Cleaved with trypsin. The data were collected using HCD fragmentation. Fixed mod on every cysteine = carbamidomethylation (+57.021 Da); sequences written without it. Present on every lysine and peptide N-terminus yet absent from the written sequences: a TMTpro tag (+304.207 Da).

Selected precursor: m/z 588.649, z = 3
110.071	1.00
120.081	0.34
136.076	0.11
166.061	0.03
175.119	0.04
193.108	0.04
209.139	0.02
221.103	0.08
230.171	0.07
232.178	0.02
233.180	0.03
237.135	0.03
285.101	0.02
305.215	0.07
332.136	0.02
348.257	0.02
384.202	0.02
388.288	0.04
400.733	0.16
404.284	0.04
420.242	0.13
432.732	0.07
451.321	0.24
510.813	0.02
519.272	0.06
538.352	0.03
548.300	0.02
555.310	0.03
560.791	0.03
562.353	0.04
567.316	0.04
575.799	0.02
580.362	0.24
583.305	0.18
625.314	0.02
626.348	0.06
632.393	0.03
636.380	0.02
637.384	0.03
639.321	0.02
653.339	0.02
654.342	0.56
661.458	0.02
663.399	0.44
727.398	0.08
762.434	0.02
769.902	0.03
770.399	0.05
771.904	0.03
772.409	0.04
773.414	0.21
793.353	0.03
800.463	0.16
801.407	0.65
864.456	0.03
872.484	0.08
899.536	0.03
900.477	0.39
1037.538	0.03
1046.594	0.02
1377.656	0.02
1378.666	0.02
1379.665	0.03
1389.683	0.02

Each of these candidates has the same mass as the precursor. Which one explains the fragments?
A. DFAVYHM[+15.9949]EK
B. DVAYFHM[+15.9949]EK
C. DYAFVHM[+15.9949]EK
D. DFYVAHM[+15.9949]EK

(C)
Matched b and y fragment ions: 10 for A, 9 for B, 12 for C and 10 for D.

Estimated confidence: high
Assigned peaks:
ion	m/z
Imm-H	110.071
b4	801.407
b3	654.342
y3-CH4SO	663.399
b5	900.477
Imm-F	120.081
y2	580.362
y1	451.321
a4	773.414
b2	583.305
y4-CH4SO	800.463
y4-CH4SO²⁺	400.733
b1	420.242
Imm-Y	136.076
a5	872.484
y3	727.398
tag ion	305.215
y4²⁺	432.732
b6²⁺	519.272
a3	626.348
p-CH4SO³⁺	567.316
y2-H2O	562.353
int(VH)	237.135
a2	555.310
y4	864.456
b6	1037.538
int(HM[+15.9949])	285.101
int(VH-CO)	209.139
int(FVH)	384.202
y6-CH4SO	1046.594